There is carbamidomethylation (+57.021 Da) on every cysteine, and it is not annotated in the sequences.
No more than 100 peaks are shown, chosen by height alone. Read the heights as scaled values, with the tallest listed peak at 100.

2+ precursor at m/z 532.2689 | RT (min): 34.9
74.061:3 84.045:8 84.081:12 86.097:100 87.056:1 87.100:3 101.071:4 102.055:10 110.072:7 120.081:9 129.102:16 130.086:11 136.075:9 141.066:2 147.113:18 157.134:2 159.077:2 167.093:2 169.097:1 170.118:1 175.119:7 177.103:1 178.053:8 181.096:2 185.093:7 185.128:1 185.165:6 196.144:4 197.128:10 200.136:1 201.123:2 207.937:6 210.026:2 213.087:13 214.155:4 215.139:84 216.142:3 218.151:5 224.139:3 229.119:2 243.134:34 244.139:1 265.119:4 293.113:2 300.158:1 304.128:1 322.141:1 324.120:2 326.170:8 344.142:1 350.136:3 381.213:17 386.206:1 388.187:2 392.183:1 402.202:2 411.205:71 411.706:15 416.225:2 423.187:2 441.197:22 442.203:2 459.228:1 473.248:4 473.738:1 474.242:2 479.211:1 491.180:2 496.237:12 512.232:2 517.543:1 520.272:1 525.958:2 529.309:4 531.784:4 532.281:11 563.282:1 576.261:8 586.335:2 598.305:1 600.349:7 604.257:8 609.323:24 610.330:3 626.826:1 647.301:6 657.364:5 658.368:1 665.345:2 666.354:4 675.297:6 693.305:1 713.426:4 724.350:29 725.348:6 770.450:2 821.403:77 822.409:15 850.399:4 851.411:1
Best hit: LEPDLDYAK
Confidence in the match: near certain
Mass error: -0.1 ppm | Explained intensity: 78% | Bond coverage: 7 of 8 | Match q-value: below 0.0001 | From protein: Luciferase-like monooxygenase (RAM_16130, A0A9R0U8F8) | Position in protein: 234-242 | Organism: Amycolatopsis mediterranei | Measured neutral mass: 1062.523 Da | Order not shown by the fragments: L1-E2
Peak identities:
mz,ion
147.113,y1+
218.151,y2+
381.213,y3+
496.237,y4+
609.323,y5+
724.350,y6+
821.403,y7+
411.205,y7++
243.134,b2+
129.102,y1-H2O+
130.086,y1-NH3+
201.123,y2-NH3+
479.211,y4-NH3+
402.202,y7-H2O++
215.139,a2+
185.093,internal-PD-CO
213.087,internal-PD
229.119,internal-DL
326.170,internal-PDL
344.142,internal-DLD
350.136,internal-DYA
392.183,internal-LDY
441.197,internal-PDLD
604.257,internal-PDLDY
675.297,internal-PDLDYA
84.045,imm. E-H2O
84.081,imm. K-NH3
86.097,imm. L/I
102.055,imm. E
136.075,imm. Y
87.100,imm. L/I iso1
216.142,a2+ iso1
244.139,b2+ iso1
411.706,y7++ iso1
442.203,internal-PDLD iso1
610.330,y5+ iso1
725.348,y6+ iso1
822.409,y7+ iso1

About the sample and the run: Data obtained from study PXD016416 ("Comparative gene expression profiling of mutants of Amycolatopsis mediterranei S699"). The sample derives from Amycolatopsis mediterranei S699. Experimental condition: material: cells. The peptides come from proteins digested with trypsin. Instrument | Q Exactive.